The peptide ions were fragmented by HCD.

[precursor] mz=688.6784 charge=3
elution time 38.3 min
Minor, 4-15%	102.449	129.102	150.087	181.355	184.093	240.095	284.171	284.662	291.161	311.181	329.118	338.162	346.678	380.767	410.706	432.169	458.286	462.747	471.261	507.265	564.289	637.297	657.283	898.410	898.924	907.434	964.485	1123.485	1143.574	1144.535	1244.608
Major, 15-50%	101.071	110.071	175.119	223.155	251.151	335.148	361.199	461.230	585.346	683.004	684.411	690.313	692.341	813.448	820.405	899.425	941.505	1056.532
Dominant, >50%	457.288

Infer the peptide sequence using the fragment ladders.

Precursor (3+) at m/z 688.6784: neutral mass 2063.013 Da.

Stepping through the y ions from the C-terminus, beginning from water plus a proton (19.018):
y1 175.119: +156.101 = R
y? 457.288: +282.169 = an unread stretch
y? 585.346: +128.058 = Q
y? 684.411: +99.065 = V
y? 813.448: +129.037 = E
y? 941.505: +128.057 = Q
y? 1056.532: +115.027 = D
y? 1143.574: +87.042 = S
y? 1244.608: +101.034 = T
Mass difference, last y ion to MH+: 819.41 = an unread stretch

The b ladder begins at 1.007 (a proton) and is read from the N-terminus:
b2 251.151: +250.144 = possibly H + L/I
b4 507.265: +256.114 = perhaps Q + Q
b5 564.289: +57.024 = G
b6 692.341: +128.052 = Q
b7 820.405: +128.064 = Q

Partial sequence: <gap 250.144><gap 256.114>GQQTSDQEVQ<gap 282.169>R.

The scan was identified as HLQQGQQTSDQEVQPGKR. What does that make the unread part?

HL accounts for the 250.144 gap (calc. 250.143).
QQ accounts for the 256.114 gap (calc. 256.117).
PGK accounts for the 282.169 gap (calc. 282.169).
Whole peptide: calculated 2063.014 Da, measured 2063.013.

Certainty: confident, 99%
Peak identities: 101.071 -> immonium Q, 110.071 -> immonium H, 175.119 -> y1, 223.155 -> a2, 251.151 -> b2, 284.662 -> y5-NH3^2, 338.162 -> b6-NH3^2, 346.678 -> b6^2, 361.199 -> b3-H2O, 410.706 -> b7^2, 432.169 -> internal QTSD, 457.288 -> y4, 461.230 -> b8^2, 462.747 -> y8-NH3^2, 471.261 -> y8^2, 507.265 -> b4, 564.289 -> b5, 585.346 -> y5, 683.004 -> p-NH3^3, 684.411 -> y6, 692.341 -> b6, 813.448 -> y7, 820.405 -> b7, 898.924 -> y16-NH3^2, 907.434 -> y16^2, 941.505 -> y8, 1056.532 -> y9, 1143.574 -> y10, 1244.608 -> y11